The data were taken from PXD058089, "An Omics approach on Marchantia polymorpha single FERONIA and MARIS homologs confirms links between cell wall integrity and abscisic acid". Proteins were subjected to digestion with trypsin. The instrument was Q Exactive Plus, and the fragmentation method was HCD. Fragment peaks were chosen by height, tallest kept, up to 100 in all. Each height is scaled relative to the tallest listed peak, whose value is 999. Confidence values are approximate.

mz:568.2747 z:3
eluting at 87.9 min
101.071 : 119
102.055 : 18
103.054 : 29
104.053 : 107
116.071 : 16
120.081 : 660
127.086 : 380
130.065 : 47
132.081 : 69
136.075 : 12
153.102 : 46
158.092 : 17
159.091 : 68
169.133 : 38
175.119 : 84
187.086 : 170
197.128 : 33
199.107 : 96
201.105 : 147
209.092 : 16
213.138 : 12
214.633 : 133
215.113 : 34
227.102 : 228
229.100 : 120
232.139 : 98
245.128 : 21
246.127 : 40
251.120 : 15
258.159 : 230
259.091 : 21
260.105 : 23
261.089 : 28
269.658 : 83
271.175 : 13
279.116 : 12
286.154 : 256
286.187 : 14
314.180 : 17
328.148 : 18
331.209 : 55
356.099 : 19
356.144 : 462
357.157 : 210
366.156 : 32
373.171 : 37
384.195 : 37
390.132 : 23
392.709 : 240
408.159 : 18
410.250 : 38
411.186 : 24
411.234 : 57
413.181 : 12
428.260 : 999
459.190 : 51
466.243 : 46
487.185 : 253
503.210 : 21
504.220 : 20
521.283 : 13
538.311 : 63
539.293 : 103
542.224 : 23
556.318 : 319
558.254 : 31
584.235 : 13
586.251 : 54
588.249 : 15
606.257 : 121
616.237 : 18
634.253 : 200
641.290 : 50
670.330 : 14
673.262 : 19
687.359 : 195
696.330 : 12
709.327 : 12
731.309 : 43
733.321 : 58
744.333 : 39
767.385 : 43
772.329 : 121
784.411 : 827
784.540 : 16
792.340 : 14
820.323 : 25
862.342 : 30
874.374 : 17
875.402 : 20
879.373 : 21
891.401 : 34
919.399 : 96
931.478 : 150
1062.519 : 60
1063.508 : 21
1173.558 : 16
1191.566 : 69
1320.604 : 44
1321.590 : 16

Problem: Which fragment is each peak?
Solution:
428.260  y_4
784.411  y_7
120.081  immonium F
356.144  int. PEE
556.318  y_5
286.154  b_2
487.185  int. PEEM
392.709  y_7++
258.159  a_2
227.102  int. PE
357.157  int. PMQ
634.253  int. PEEMF
687.359  y_6
931.478  y_8
201.105  int. PM-CO
214.633  y_4++
772.329  b_6
229.100  int. PM
101.071  immonium Q
104.053  immonium M
539.293  y_5-NH3
232.139  y_2
199.107  int. PE-CO
919.399  b_7
175.119  y_1
1191.566  y_10
159.091  immonium W
1062.519  y_9
411.234  y_4-NH3
331.209  y_3
641.290  b_5
466.243  y_8++
1320.604  y_11
767.385  y_7-NH3
731.309  int. PEEMFP
744.333  a_6
169.133  int. PV-CO
410.250  y_4-H2O
384.195  y_7-NH3++
891.401  a_7
215.113  y_2-NH3
197.128  int. PV
261.089  int. EM
542.224  int. WPEE
260.105  int. MQ
390.132  int. EEM
245.128  int. FP
259.091  int. EE
102.055  immonium E
408.159  int. EMF
158.092  y_1-NH3
314.180  y_3-NH3
1173.558  y_10-H2O
209.092  int. PE-H2O
251.120  int. MF-CO
670.330  y_6-NH3
279.116  int. MF
709.327  y_12++
413.181  int. WPE

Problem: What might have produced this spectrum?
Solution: VWPEEMFPMQPVGR
Match probability: 99%
Runners-up: none